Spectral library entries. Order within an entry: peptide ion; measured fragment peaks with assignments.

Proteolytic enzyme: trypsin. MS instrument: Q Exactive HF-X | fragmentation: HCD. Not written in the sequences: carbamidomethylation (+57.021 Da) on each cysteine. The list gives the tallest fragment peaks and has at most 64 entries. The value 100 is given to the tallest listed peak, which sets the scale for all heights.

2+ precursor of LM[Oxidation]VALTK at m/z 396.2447
{102.057, 5%}
{104.054, 5%} imm. M
{110.073, 6%}
{120.083, 17%}
{129.067, 5%}
{129.104, 73%} y1-H2O
{130.088, 33%} y1-NH3
{136.078, 10%}
{141.104, 9%}
{143.120, 11%}
{147.115, 51%} y1
{155.120, 11%}
{157.136, 9%}
{169.100, 11%}
{169.136, 34%}
{170.062, 5%}
{171.115, 14%}
{175.121, 5%}
{180.104, 100%}
{183.115, 5%}
{185.131, 6%}
{185.167, 6%}
{197.131, 37%} b2-CH4SO
{200.142, 4%}
{203.124, 8%}
{215.142, 7%}
{219.119, 4%}
{230.154, 9%} y2-H2O
{243.137, 5%}
{244.103, 9%}
{247.114, 5%}
{248.164, 47%} y2
{260.200, 6%}
{261.130, 32%} b2
{276.171, 4%}
{284.201, 9%} internal VAL
{300.929, 5%}
{307.702, 11%}
{317.221, 7%}
{318.151, 13%} internal M[Oxidation]VA
{350.140, 5%}
{360.200, 9%} b3
{361.249, 18%} y3
{362.562, 15%}
{362.895, 9%}
{364.244, 51%} precursor-CH4SO^2
{367.240, 7%} b4-CH4SO
{382.213, 5%}
{385.251, 8%} internal VALT
{431.238, 9%} b4
{432.289, 24%} y4
{475.225, 7%}
{480.323, 5%} b5-CH4SO
{495.309, 5%}
{531.357, 77%} y5
{535.260, 7%}
{559.351, 4%}
{560.356, 7%}
{595.319, 6%}
{614.395, 35%} y6-CH4SO
{641.405, 9%}
{642.406, 14%}
{678.395, 48%} y6
{691.393, 9%}
Certainty: 99%

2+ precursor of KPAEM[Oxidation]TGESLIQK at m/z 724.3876
{101.073, 8%} imm. Q
{129.104, 56%} y1-H2O
{130.088, 28%} y1-NH3
{136.078, 100%}
{147.115, 66%} y1
{157.063, 9%}
{175.074, 13%}
{186.127, 8%}
{203.069, 35%}
{226.158, 10%} b2
{240.137, 7%}
{242.153, 6%}
{251.105, 11%}
{257.164, 20%} y2-H2O
{258.147, 28%} y2-NH3
{275.176, 30%} y2
{279.101, 27%}
{332.234, 32%}
{366.134, 14%}
{388.261, 12%} y3
{394.130, 6%}
{429.250, 7%} y8-H2O^2
{442.167, 6%}
{447.262, 12%}
{463.153, 9%}
{465.208, 5%} b9-H2O^2
{481.163, 40%}
{483.772, 12%}
{541.286, 8%}
{544.279, 11%}
{575.359, 25%}
{588.378, 7%} y5
{613.817, 7%}
{614.314, 7%}
{616.231, 8%}
{622.820, 47%}
{628.341, 6%} y12-CH4SO^2
{636.244, 8%}
{644.227, 12%}
{645.249, 12%}
{657.365, 7%}
{660.337, 31%} y12^2
{680.343, 9%}
{683.385, 7%}
{683.884, 13%}
{684.373, 6%}
{690.390, 29%}
{692.387, 77%} precursor-CH4SO^2
{714.844, 19%}
{715.369, 35%}
{803.473, 31%}
{820.429, 6%}
{947.425, 6%} b9
{966.537, 29%}
{996.511, 6%} b10-CH4SO
{1060.512, 17%} b10
{1081.566, 26%}
{1109.598, 10%} b11-CH4SO
{1115.469, 13%}
{1173.596, 24%} b11
{1244.639, 8%}
{1300.572, 7%}
{1301.633, 13%}
{1319.653, 9%}
Certainty: 99%

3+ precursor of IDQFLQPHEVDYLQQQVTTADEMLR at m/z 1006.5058
{101.073, 23%} imm. Q
{120.082, 7%} imm. F
{136.078, 17%} imm. Y
{175.122, 13%} y1
{214.158, 8%} internal LQ-CO
{239.117, 8%}
{240.100, 14%}
{242.153, 17%} internal LQ
{244.095, 9%} internal DQ
{244.169, 9%}
{257.128, 19%} internal QQ
{288.207, 7%} y2
{357.181, 21%} b3
{368.160, 9%}
{385.184, 6%}
{391.164, 12%} internal DQF
{419.246, 6%} y3
{445.214, 6%}
{476.257, 7%} a4
{504.253, 19%} b4
{548.293, 18%} y4
{563.308, 7%}
{578.265, 8%} internal PHEVD
{617.342, 10%} b5
{630.357, 15%}
{637.323, 11%} y11-H2O^2
{663.323, 15%} y5
{701.353, 7%} y12-H2O^2
{701.853, 7%} y12-H2O^2 13C
{729.367, 8%}
{734.358, 26%} y6
{741.324, 7%}
{743.359, 8%} b12^2
{745.395, 11%} b6
{790.847, 23%}
{798.845, 18%}
{835.409, 31%} y7
{847.389, 11%}
{854.414, 9%}
{855.416, 18%} b14-NH3^2
{855.906, 9%}
{936.458, 100%} y8
{982.473, 13%}
{989.517, 6%}
{992.496, 8%}
{1035.528, 51%} y9
{1108.558, 7%} b9
{1110.538, 8%}
{1125.603, 24%}
{1137.562, 12%}
{1146.577, 7%}
{1163.589, 31%} y10
{1196.642, 8%}
{1207.631, 6%} b10
{1238.595, 7%}
{1274.628, 7%} y11-NH3
{1291.649, 20%} y11
{1322.654, 8%} b11
{1323.658, 8%} b11 13C
{1419.714, 7%} y12
{1485.724, 11%} b12
{1598.799, 15%} b13
{1726.876, 7%} b14
{1727.853, 8%}
Certainty: 99%

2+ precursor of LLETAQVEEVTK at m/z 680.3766
{102.057, 50%} imm. E
{110.073, 17%}
{120.083, 9%}
{129.104, 32%} y1-H2O
{130.088, 15%} y1-NH3
{136.078, 91%}
{143.120, 100%}
{147.115, 34%} y1
{169.099, 12%}
{169.136, 17%}
{171.115, 50%}
{183.115, 15%}
{187.147, 72%}
{197.131, 19%}
{199.074, 18%}
{199.183, 58%} a2
{201.127, 10%}
{215.142, 32%}
{217.085, 24%}
{226.122, 11%}
{227.142, 11%}
{227.178, 36%} b2
{228.138, 10%}
{254.153, 40%}
{265.122, 13%}
{272.164, 51%}
{275.211, 21%}
{293.117, 21%}
{298.144, 16%}
{339.243, 9%}
{367.241, 11%}
{440.192, 15%}
{474.251, 13%}
{501.383, 9%}
{528.234, 10%}
{550.253, 10%}
{553.281, 21%}
{574.818, 15%}
{587.333, 13%}
{605.324, 15%} y5
{630.340, 37%}
{654.330, 12%}
{670.858, 15%}
{671.365, 16%}
{682.325, 20%}
{704.391, 10%} y6
{706.370, 14%}
{730.457, 12%}
{767.419, 11%}
{819.459, 20%}
{831.510, 22%}
{832.495, 14%}
{845.388, 13%}
{848.448, 22%}
{896.458, 19%}
{903.494, 15%} y8
{932.556, 28%}
{974.435, 19%}
{1004.538, 22%} y9
{1059.531, 10%}
{1066.568, 26%}
{1091.570, 21%}
{1133.583, 27%} y10
{1162.613, 20%}
Certainty: 90%

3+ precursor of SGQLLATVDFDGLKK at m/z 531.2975
{101.073, 9%} imm. Q
{102.057, 11%}
{110.073, 6%}
{117.068, 4%} a2
{120.083, 100%} imm. F
{129.104, 22%} y1-H2O
{145.063, 7%} b2
{153.104, 31%}
{173.131, 5%}
{175.121, 19%}
{181.100, 5%}
{186.091, 4%}
{195.079, 4%}
{199.183, 5%}
{210.127, 25%}
{213.090, 5%}
{215.142, 4%}
{219.152, 85%}
{229.121, 10%}
{231.100, 12%}
{241.085, 18%}
{247.148, 26%}
{249.127, 21%}
{259.096, 15%}
{269.680, 4%}
{273.123, 8%} b3
{277.122, 19%}
{288.207, 20%}
{370.129, 11%}
{375.228, 4%}
{384.217, 6%}
{388.140, 9%}
{406.167, 4%}
{425.268, 26%}
{440.760, 9%}
{472.250, 4%}
{474.298, 4%}
{488.174, 13%}
{496.277, 7%}
{505.286, 8%}
{511.787, 4%} y9^2
{514.153, 9%}
{538.356, 18%}
{547.305, 4%} y10^2
{552.287, 6%}
{560.799, 15%}
{569.804, 13%}
{616.317, 5%}
{616.810, 11%}
{625.321, 25%}
{634.327, 18%}
{653.381, 18%}
{668.871, 4%}
{677.382, 4%}
{707.417, 5%} y6
{707.861, 13%}
{767.426, 39%}
{822.447, 10%} y7
{880.509, 22%}
{921.514, 4%} y8
{1009.556, 15%}
{1022.563, 5%} y9
{1093.603, 6%} y10
{1138.597, 9%}
Certainty: 90%